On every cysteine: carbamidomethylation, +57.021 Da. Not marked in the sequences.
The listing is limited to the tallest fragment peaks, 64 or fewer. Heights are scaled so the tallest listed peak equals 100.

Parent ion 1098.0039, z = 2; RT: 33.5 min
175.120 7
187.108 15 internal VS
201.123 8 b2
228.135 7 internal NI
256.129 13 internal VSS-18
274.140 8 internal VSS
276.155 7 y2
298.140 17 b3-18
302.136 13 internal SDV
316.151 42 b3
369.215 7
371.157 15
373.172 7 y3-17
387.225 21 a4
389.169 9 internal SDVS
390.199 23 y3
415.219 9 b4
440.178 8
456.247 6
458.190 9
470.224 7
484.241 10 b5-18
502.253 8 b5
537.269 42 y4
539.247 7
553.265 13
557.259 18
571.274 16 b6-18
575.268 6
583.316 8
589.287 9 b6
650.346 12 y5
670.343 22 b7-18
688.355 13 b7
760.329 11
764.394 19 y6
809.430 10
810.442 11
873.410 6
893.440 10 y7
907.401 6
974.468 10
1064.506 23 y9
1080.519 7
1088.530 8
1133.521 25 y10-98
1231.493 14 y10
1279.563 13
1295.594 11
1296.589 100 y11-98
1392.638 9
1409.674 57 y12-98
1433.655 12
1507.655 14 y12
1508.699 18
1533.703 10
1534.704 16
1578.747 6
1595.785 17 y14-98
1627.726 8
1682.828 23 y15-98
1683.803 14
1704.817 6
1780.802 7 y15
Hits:
* ISDVSSVIYS[Phospho]GNENIFNEK (0.99)
Modifications: phosphorylation on S10; Formula: C92H144N23O37P; Precursor mass error: +4.6 ppm; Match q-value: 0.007

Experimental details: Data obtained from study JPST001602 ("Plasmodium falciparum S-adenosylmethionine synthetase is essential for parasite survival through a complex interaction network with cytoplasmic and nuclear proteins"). Recorded for this sample: organism: Plasmodium falciparum; strain: NF54; extract: streptavidin pull-down of biotinylated proteins; method: nanoLC-MS/MS Orbitrap Exploris 480 DDA positive mode. Digested with trypsin. Frag. method: HCD.